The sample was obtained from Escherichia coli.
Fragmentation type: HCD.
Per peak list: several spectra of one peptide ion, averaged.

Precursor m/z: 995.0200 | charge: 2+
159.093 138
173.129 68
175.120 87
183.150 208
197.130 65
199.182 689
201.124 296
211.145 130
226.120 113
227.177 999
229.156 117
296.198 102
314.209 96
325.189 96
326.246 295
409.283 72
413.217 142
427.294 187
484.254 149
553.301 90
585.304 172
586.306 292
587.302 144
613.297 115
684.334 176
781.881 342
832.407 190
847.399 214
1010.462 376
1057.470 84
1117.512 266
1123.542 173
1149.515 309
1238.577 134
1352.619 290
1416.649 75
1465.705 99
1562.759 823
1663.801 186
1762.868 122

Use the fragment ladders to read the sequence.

The neutral mass of the precursor (m/z 995.0200, 2+) is 1988.025 Da.

y series from the C-terminal end, starting value H2O + H+ (19.018):
y 413.217: +394.199 = an unread stretch
y 484.254: +71.037 = A
y 613.297: +129.043 = E
y 684.334: +71.037 = A
y 847.399: +163.065 = Y
y 1010.462: +163.063 = Y
y 1123.542: +113.080 = L/I
y 1238.577: +115.035 = D
y 1352.619: +114.042 = N
y 1465.705: +113.086 = L/I
y 1562.759: +97.054 = P
y 1663.801: +101.042 = T
y 1762.868: +99.067 = V
End of the y ladder to MH+: 226.16 = perhaps L/I + L/I

b ions read from the N-terminal end; the starting point is a proton (1.007):
b2 227.177: +226.170 = perhaps L/I + L/I
b3 326.246: +99.069 = V
b4 427.294: +101.048 = T

The steps fix [226.170]VTPLNDLYYAEA[394.199], where a mass stands for residues that they leave open. I and L are not distinguished.

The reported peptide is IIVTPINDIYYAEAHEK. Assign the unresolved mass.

226.170 Da is II, whose residues add up to 226.168.
394.199 Da is HEK, whose residues add up to 394.196.
Total: 1988.025 Da calculated, 1988.025 Da from the precursor.

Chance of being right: 99%
Peak annotations:
m/z 227.177: b2
m/z 1562.759: y13
m/z 199.182: a2
m/z 1010.462: y8
m/z 781.881: y13²⁺
m/z 201.124: internal VT
m/z 326.246: b3
m/z 1352.619: y11
m/z 847.399: y7
m/z 183.150: internal PI-CO
m/z 832.407: y14²⁺
m/z 427.294: b4
m/z 1663.801: y14
m/z 684.334: y6
m/z 1123.542: y9
m/z 484.254: y4
m/z 413.217: y3
m/z 1238.577: y10
m/z 211.145: internal PI
m/z 1762.868: y15
m/z 613.297: y5
m/z 296.198: internal IVT-H2O
m/z 1465.705: y12
m/z 314.209: internal IVT
m/z 325.189: internal PIN
m/z 553.301: internal PINDI
m/z 409.283: b4-H2O
m/z 173.129: internal VT-CO